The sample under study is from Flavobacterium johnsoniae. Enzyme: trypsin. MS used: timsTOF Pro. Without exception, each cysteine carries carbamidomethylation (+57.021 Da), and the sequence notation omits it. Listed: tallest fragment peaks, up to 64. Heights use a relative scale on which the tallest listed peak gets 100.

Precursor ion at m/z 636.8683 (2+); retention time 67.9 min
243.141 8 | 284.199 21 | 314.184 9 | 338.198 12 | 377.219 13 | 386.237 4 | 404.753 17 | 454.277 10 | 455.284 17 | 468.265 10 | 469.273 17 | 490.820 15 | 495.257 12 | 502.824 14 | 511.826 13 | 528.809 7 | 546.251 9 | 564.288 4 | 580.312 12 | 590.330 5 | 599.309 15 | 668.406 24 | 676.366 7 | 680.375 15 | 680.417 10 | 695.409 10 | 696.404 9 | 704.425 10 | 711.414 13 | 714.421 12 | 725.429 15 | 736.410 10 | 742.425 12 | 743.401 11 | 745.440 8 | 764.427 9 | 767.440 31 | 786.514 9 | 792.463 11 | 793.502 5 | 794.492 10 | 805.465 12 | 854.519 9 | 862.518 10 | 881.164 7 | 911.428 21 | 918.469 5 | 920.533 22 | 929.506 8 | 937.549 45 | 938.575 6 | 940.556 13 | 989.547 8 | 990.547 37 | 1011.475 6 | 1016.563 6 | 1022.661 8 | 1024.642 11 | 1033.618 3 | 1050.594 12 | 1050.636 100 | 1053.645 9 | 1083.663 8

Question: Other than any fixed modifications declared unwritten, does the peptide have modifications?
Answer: Modifications to report: none.

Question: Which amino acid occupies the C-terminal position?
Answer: The residue is glycine (G).

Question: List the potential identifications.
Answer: IGIANKPVSGLFG
Probability: 0.99
Runners-up: none in contention

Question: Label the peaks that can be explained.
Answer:
676.366: y(7)
989.547: y(10)
284.199: b(3)
469.273: b(5)
793.502: b(8)
937.549: b(10)
1050.636: b(11)
862.518: b(9)-H2O
920.533: b(10)-NH3
1033.618: b(11)-NH3
314.184: ANK internal

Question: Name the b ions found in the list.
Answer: b3, b5, b8, b10 and b11.

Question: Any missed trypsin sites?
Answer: No site was missed.

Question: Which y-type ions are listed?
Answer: y7 and y10.

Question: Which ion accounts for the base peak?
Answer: It is b(11) at m/z 1050.636: the first 11 residues (IGIANKPVSGL), charge 1+.